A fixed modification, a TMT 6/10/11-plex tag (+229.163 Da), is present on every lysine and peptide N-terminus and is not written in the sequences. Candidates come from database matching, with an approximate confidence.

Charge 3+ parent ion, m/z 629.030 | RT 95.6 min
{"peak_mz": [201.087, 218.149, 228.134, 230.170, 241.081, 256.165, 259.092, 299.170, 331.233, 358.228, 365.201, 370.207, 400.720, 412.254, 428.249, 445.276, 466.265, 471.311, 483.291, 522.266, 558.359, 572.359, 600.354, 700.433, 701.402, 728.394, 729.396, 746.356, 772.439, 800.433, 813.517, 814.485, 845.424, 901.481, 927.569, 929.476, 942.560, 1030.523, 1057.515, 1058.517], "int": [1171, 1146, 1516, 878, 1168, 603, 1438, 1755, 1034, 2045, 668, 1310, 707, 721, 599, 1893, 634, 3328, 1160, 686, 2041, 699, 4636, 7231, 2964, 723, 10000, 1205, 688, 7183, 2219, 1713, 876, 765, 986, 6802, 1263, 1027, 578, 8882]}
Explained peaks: 230.170 is cleaved tag; 471.311 is b2+; 522.266 is y4+; 572.359 is b3+; 701.402 is b4+; 746.356 is y6+; 814.485 is b5+; 845.424 is y7+; 927.569 is b6+
Likeliest peptide: IQTELLLVSHYSPR
Chance of being right: 90%
Lower-ranked matches: -
Modified residues: only the fixed ones
Elemental formula: C83[13C]4H142N21[15N]O24
Calculated mass: 1884.0672 Da
Share of listed intensity explained: 15%
Bond coverage: 8 of 13
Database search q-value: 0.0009
Taxon: Drosophila melanogaster
Neutral mass: 1884.068 Da

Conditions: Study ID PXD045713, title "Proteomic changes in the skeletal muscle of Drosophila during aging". Sampled organism(s): Drosophila melanogaster. Experimental condition: run type: fraction series; strain: w1118; material: thorax (skeletal muscle), male; mixed conditions: age 1 week and 8 weeks; fraction: 4. Proteins were proteolysed with trypsin. Which instrument and fragmentation? Orbitrap Fusion and HCD.